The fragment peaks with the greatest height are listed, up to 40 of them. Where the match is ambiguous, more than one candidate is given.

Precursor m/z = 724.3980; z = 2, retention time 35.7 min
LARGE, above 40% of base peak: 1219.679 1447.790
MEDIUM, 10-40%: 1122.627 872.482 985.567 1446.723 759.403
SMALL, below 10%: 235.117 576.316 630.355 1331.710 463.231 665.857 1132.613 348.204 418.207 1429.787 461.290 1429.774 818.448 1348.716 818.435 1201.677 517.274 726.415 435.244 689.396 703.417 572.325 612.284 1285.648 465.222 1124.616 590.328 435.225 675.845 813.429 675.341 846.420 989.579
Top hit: VEPHLIELVQDR
Confidence: very strong
Also possible: n/a
Modified residues: none
Molecular formula: C64H106N18O20
Matched intensity: 87%
Cleavages seen: 9 of 11
Protein: Penicillin-binding protein 1A (pbpY, A0A0H3C958)
Position in protein: 577-588
Species: Caulobacter vibrioides
Residues the ladder does not order: Q10-R12
Ion assignments: 1219.679 y10+ | 1447.790 precursor+ | 1122.627 y9+ | 872.482 y7+ | 985.567 y8+ | 759.403 y6+ | 235.117 int. PH | 576.316 b5+ | 630.355 y5+ | 1331.710 y11-NH3+ | 463.231 b4+ | 665.857 y11-H2O++ | 348.204 int. PHL | 418.207 y3+ | 461.290 int. PHLI | 1348.716 y11+ | 818.435 b7+ | 1201.677 y10-H2O+ | 517.274 y4+ | 689.396 b6+ | 703.417 int. PHLIEL | 590.328 int. PHLIE

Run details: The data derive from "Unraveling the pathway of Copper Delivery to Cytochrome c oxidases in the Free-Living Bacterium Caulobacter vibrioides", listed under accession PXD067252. Derived from Caulobacter vibrioides NA1000. Conditions of this sample: strain: NA1000; material: whole cells. Proteins were proteolysed with trypsin. Acquired on timsTOF Pro.